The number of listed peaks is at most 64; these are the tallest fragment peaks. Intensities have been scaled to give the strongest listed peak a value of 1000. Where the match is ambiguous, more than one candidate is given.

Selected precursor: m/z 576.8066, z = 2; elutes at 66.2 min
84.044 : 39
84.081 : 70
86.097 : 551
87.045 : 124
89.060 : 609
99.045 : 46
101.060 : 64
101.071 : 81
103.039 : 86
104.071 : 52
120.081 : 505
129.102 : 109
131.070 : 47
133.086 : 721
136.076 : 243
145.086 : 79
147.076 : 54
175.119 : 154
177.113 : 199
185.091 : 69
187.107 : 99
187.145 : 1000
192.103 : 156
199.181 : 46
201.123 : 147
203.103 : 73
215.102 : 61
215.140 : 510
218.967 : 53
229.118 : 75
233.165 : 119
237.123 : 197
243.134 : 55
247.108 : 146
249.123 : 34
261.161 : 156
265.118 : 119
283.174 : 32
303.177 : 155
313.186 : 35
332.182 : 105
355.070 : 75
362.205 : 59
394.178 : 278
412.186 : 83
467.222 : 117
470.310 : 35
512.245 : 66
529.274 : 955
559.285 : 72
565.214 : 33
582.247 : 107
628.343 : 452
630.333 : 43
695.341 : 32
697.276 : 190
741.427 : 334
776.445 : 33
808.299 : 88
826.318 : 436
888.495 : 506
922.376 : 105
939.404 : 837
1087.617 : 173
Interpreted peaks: immonium E-H2O (84.044); immonium L/I (86.097); immonium Q (101.071); immonium F (120.081); immonium Y (136.076); y1 (175.119); a2 (237.123); b2-H2O (247.108); b2 (265.118); y2 (303.177); internal TFL (362.205); b3-H2O (394.178); b3 (412.186); y4-NH3 (512.245); y4 (529.274); y5 (628.343); y6 (741.427); y7 (888.495)
Proposed sequence: YTFLVPEQR
ID confidence: 0.99
Calculated mass: 1151.5975 Da
Mass error: +1.0 ppm
Backbone bonds with an ion: 6 of 8
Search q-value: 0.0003
Source protein: Angiopoietin-related protein 1 (ANGPTL1, O95841)
Species: Homo sapiens

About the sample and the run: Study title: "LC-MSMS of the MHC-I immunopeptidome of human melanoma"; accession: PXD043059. Species: Homo sapiens. Sample conditions: extract: MHC class I immunoprecipitated peptides. The workflow contained no protease digestion step. The mass spectrometer was orbitrap.